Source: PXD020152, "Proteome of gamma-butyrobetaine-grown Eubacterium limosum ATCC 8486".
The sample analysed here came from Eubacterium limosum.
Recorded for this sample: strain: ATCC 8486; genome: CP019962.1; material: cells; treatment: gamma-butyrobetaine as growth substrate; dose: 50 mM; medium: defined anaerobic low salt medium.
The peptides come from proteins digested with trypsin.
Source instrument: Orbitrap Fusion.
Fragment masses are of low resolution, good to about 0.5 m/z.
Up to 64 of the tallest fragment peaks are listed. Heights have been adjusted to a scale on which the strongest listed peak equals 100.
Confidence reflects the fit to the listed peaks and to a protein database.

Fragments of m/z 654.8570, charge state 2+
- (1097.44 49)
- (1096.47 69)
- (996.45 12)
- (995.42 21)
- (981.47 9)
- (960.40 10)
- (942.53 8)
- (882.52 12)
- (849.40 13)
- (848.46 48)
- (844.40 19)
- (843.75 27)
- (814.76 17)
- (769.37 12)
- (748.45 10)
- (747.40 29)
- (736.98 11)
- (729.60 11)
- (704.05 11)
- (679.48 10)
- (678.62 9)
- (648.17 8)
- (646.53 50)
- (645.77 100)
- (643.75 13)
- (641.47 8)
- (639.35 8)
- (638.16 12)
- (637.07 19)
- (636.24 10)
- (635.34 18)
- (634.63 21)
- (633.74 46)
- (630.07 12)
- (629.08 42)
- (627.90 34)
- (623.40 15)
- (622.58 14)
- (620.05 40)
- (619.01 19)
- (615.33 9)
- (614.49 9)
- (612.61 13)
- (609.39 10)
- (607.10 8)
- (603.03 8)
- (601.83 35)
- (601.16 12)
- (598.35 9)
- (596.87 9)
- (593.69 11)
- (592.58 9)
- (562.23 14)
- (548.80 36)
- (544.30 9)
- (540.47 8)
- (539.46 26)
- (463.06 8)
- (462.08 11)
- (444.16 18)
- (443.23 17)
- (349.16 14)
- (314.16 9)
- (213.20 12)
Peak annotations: {"y3 +SDK": 349.16, "y4 +L": 462.08, "y7 +N[Deamidated]GL": 747.40, "y8 +T": 848.46, "y9 +F": 995.42, "y10 +T": 1096.47, "y10^2": 548.80, "y11^2 +V": 598.35, "b2 +IV": 213.20, "b3 +T": 314.16, "b5 +FT": 562.23, "b9": 960.40, "b4-H2O": 443.23, "b5-H2O": 544.30, "b9-H2O": 942.53, "p-H2O^2": 645.77, "y7+i": 748.45, "y8+i": 849.40, "y9+i": 996.45, "y10+i": 1097.44}
Sequence: IVTFTN[Deamidated]GLLSDK
Confidence: medium, 75%
Other contenders: nothing close